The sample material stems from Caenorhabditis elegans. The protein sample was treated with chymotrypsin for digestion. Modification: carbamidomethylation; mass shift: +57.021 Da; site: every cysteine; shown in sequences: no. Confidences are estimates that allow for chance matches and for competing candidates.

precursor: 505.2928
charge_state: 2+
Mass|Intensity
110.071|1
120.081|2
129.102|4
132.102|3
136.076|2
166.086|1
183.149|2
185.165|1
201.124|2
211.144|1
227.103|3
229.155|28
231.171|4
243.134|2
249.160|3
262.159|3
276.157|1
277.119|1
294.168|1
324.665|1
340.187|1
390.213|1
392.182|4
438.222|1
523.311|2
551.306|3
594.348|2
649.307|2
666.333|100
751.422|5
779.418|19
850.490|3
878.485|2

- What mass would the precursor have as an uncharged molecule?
  Take the m/z, subtract 1.00728, multiply what remains by 2, and you get 1008.571 Da.

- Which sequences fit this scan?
  RHSGIDIVL
Certainty: 0.99

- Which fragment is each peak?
  b6 at 666.333 | b7 at 779.418 | a7 at 751.422 | y2 at 231.171 | y1 at 132.102 | a8 at 850.490 | b5 at 551.306 | b8 at 878.485 | b6-NH3 at 649.307 | a5 at 523.311 | b4 at 438.222 | b2 at 294.168 | b7²⁺ at 390.213 | b5²⁺ at 276.157 | H immonium at 110.071 | b6-H2O²⁺ at 324.665

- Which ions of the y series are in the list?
  y1 and y2.

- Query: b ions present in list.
  b2, b4, b5, b6, b7 and b8.

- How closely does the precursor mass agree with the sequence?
  The calculated m/z equals 505.2931; accordingly, the error equals -0.6 ppm.